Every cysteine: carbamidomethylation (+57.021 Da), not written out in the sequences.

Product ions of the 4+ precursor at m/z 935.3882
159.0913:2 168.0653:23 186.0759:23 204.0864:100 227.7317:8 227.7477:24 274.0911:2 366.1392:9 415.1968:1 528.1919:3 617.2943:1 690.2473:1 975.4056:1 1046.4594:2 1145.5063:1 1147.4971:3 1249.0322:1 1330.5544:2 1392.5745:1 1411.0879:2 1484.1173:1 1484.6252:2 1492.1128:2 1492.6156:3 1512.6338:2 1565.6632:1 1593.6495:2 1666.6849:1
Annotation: 159.0913 [imm(W)], 168.0653 [oxonium HexNAc-2H2O], 186.0759 [oxonium HexNAc-H2O], 204.0864 [oxonium HexNAc], 366.1392 [oxonium HexHexNAc], 415.1968 [b3], 528.1919 [oxonium Hex2HexNAc], 617.2943 [y5], 975.4056 [y8], 1145.5063 [y10], 1147.4971 [Y1 2+], 1249.0322 [Y2 2+], 1392.5745 [y12], 1411.0879 [Y4 2+], 1492.1128 [Y5 2+], 1492.6156 [Y5 2+ 13C]
Candidate: LDWLGNCSGLNDESYGYK plus an N-glycan near 1648 Da; its composition is open [fairly confident]

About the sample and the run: Cleaved with trypsin. Fragmentation by HCD.